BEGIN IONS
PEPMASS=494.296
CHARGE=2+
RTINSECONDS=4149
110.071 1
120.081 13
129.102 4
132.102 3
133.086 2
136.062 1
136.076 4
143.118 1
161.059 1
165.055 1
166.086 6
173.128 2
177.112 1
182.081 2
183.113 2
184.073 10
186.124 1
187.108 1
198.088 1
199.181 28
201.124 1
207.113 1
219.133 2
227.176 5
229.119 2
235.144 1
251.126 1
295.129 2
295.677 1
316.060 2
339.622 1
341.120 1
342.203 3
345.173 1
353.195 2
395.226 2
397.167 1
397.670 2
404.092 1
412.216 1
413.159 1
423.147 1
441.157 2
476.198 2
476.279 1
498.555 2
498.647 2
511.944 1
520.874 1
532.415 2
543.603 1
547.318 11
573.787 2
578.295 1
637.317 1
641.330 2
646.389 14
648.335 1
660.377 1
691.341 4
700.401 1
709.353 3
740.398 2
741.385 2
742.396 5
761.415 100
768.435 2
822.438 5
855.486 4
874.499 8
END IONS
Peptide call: LIDVARTSL - 0.50; alternatively LLDVARTSL - 0.50
Explained peaks, assuming the first: y7+ 761.415; a2+ 199.181; y6+ 646.389; y5+ 547.318; y8+ 874.499; b2+ 227.176; b3+ 342.203; y1+ 132.102; internal ID 229.119; y2+ 219.133; y4+ 476.279; y2-H2O+ 201.124

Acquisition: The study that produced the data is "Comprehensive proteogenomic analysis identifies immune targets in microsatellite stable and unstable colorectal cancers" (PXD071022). Taxon: Homo sapiens. Recorded for this sample: material: primary tumor tissue (colon); clinical group: mucinous adenocarcinoma; extract: HLA class I peptides (W6/32 immunoprecipitation). These are peptides measured without any protease digest. The data come from Orbitrap Ascend.